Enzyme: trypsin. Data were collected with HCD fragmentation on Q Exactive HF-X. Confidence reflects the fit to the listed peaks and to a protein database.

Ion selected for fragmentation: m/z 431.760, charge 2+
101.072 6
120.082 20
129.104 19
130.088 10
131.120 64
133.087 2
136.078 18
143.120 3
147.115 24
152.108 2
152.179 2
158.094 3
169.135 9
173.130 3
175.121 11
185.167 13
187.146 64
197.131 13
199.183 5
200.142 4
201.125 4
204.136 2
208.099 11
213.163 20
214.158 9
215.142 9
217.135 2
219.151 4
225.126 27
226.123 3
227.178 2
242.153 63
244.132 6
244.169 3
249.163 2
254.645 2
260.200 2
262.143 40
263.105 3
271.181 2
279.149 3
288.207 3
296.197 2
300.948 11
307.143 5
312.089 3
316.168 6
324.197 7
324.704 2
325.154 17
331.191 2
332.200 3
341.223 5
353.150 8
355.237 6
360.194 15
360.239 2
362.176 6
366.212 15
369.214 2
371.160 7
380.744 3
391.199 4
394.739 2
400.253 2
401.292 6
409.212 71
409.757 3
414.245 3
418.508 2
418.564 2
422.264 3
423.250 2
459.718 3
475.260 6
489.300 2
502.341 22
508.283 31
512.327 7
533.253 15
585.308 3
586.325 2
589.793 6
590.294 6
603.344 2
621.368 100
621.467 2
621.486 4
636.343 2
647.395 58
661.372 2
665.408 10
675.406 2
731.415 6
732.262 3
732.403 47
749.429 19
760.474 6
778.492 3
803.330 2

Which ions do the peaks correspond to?
y1	147.12
y2	262.14
y3	409.21
y4	508.28
y4 2+	254.65
y5	621.37
y6	749.43
b2	242.15
b3	355.24
y1-H2O	129.10
y1-NH3	130.09
y2-H2O	244.13
y3-H2O	391.20
y6-H2O	731.42
y6-NH3	732.40
y6-H2O 2+	366.21
b2-NH3	225.13
a2	214.16
p-NH3 2+	423.25
LV-CO internal	185.17
LV internal	213.16
FD internal	263.11
QLV internal	341.22
VFD internal	362.18
LVFD internal	475.26
immonium Q	101.07
immonium F	120.08

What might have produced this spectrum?
LQLVFDK
How sure: 99%
Other possibilities: none

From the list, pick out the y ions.
y1, y2, y3, y4, y5 and y6.

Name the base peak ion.
It is y5 at m/z 621.368: the last 5 residues (LVFDK), charge 1+.

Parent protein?
Alanine--tRNA ligase (alaS, A0AB35G0M1, Leuconostoc gelidum), residues 504 to 510; number of other genes with the same peptide: 1.

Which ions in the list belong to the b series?
b2 and b3.